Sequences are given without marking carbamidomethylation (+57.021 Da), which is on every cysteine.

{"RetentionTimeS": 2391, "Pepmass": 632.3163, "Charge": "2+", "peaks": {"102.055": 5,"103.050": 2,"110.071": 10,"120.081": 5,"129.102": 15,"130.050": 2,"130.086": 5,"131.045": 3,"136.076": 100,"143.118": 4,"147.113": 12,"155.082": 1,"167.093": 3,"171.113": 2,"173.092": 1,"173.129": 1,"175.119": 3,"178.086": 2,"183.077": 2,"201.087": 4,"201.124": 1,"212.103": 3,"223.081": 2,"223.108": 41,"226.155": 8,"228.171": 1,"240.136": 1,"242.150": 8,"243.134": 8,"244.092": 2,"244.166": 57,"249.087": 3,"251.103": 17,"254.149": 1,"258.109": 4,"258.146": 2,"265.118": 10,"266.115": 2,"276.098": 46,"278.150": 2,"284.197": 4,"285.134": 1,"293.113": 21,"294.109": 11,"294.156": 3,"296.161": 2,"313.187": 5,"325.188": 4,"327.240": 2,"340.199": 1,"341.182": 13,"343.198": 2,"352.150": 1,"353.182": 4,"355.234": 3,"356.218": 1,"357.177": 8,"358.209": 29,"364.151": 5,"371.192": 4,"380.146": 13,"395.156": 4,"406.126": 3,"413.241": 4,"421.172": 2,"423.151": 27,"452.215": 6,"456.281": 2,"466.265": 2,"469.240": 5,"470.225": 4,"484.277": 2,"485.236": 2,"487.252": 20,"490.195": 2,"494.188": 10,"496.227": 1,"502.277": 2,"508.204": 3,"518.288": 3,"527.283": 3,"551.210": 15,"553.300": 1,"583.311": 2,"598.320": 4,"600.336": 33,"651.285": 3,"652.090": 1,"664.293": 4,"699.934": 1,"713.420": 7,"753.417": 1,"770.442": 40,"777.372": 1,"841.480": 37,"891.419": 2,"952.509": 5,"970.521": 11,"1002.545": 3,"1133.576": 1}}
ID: [Carbamyl]-SYEAGILENPK
Match confidence: high, 99%
Not ruled out: nothing close
Chemical formula: C55H86N14O20
Precursor error: +3.0 ppm
Explained intensity: 78%
Bonds covered: 10 of 10
Protein match: Argininosuccinate synthase (ASS1, P00966)
Taxon: Homo sapiens
Measured neutral mass: 1262.618 Da
Fragment annotation: 136.076 [imm. Y] | 244.166 [y2] | 276.098 [b2-H2O] | 770.442 [y7] | 841.480 [y8] | 600.336 [y5] | 358.209 [y3] | 423.151 [b3] | 293.113 [int(YE)] | 487.252 [y4] | 551.210 [b5] | 129.102 [y1-H2O] | 341.182 [y3-NH3] | 147.113 [y1] | 970.521 [y9] | 294.109 [b2] | 494.188 [b4] | 265.118 [int(YE-CO)] | 226.155 [y2-H2O] | 243.134 [int(LE)] | 357.177 [int(LEN)] | 242.150 [int(AGI)] | 713.420 [y6] | 364.151 [int(YEA)] | 469.240 [y4-H2O] | 130.086 [y1-NH3] | 952.509 [y9-H2O] | 102.055 [imm. E] | 664.293 [b6] | 258.109 [int(EAG)] | 371.192 [int(EAGI)] | 143.118 [int(GI-CO)] | 284.197 [int(GIL)] | 395.156 [a3] | 413.241 [int(GILE)] | 201.087 [int(EA)] | 470.225 [y4-NH3] | 212.103 [int(NP)] | 355.234 [int(AGIL)] | 131.045 [b1] | 583.311 [y5-NH3] | 244.092 [int(EN)] | 171.113 [int(GI)] | 266.115 [a2] | 183.077 [int(EA-H2O)] | 421.172 [int(YEAG)] | 103.050 [a1] | 356.218 [int(ILE)] | 753.417 [y7-NH3] | 1133.576 [y10] | 173.092 [int(EA-CO)] | 340.199 [y3-H2O] | 777.372 [b7]

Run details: Derived from Homo sapiens. Sample details: clinical group: histologically normal; time: adult; material: kidney; extract: basic reversed-phase peptide fractionation; method: basic reversed-phase fractionation, LTQ Orbitrap Velos; fraction: 20. Which fragmentation method? HCD.